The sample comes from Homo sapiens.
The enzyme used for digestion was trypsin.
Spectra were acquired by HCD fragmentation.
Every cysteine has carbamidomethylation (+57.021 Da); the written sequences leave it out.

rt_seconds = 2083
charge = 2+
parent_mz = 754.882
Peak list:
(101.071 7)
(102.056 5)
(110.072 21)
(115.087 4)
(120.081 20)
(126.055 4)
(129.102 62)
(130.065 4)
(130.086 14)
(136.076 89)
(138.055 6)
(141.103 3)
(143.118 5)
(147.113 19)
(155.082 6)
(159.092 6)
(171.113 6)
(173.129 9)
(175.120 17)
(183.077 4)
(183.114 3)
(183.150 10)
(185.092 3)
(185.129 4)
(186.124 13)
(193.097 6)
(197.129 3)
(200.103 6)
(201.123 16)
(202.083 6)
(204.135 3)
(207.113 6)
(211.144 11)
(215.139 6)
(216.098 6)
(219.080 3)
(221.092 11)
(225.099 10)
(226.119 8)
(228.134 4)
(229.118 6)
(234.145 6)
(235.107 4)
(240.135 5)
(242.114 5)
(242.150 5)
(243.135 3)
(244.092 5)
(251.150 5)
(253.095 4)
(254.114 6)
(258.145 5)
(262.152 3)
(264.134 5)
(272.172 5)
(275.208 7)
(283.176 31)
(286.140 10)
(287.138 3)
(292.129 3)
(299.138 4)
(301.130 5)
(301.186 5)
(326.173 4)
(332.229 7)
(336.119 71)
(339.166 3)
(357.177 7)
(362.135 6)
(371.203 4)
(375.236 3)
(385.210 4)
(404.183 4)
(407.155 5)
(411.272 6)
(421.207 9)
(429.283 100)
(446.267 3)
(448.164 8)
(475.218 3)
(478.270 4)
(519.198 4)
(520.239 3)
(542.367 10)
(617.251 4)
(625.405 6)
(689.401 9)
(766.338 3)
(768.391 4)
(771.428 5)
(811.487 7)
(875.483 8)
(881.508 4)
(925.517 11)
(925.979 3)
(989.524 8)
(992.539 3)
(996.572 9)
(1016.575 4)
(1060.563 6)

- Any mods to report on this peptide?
  Yes; oxidation on M8.

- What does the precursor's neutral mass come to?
  1507.749 Da, found by subtracting 1.00728 from the m/z and multiplying the difference by 2.

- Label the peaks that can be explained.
  429.28: y4
136.08: imm. Y
336.12: b3
129.10: y1-H2O
283.18: internal PGK
147.11: y1
130.09: y1-NH3
221.09: b2
542.37: y5
286.14: internal GDL
689.40: y6
989.52: y8
875.48: y7
448.16: internal NWM(ox)
332.23: y3
811.49: y7-CH4SO
275.21: y2
357.18: internal GDLA
411.27: y4-H2O
1060.56: y9
193.10: a2
159.09: imm. W
625.41: y6-CH4SO
617.25: b6-NH3
520.24: b5

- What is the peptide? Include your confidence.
  YGDLANWM(ox)IPGKK
ID confidence: 0.99